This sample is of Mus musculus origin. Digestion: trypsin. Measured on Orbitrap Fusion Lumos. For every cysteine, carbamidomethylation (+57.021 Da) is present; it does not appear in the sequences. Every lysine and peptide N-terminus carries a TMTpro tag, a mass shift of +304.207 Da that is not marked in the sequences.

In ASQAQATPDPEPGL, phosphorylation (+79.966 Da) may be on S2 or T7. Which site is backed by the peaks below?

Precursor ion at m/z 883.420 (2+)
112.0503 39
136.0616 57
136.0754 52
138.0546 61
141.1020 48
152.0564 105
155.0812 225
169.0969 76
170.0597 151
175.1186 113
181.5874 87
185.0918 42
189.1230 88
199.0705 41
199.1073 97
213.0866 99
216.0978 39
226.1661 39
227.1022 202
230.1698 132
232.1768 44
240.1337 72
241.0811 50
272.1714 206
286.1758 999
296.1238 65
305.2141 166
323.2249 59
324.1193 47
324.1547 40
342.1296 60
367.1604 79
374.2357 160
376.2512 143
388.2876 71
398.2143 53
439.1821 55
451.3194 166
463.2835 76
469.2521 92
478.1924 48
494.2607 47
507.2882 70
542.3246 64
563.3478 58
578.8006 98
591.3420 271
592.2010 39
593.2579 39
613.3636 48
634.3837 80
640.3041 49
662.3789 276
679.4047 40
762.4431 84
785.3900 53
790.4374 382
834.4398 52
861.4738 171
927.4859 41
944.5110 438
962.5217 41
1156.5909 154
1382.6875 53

On the basis of b3 at 591.3420, b4 at 662.3789 and b5 at 790.4374, the site that fits is T7, not S2. Position of the modification: T7. Written out: ASQAQAT(+79.97)PDPEPGL.

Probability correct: 0.99
Fragment ions:
155.0812: internal-PG
185.0918: internal-PD-CO
189.1230: y2
199.1073: internal-PE-CO
213.0866: internal-PD
216.0978: internal-SQ
227.1022: internal-PE
286.1758: y3
305.2141: tag ion
324.1193: internal-DPE-H2O
324.1547: internal-PEP
342.1296: internal-DPE
376.2512: b1
439.1821: internal-PDPE
463.2835: b2
494.2607: y5-H2O
563.3478: a3
591.3420: b3
593.2579: internal-PDPEPG
634.3837: a4
662.3789: b4
762.4431: a5
790.4374: b5
861.4738: b6
944.5110: b7-H3PO4
1156.5909: b9-H3PO4
1382.6875: b11-H3PO4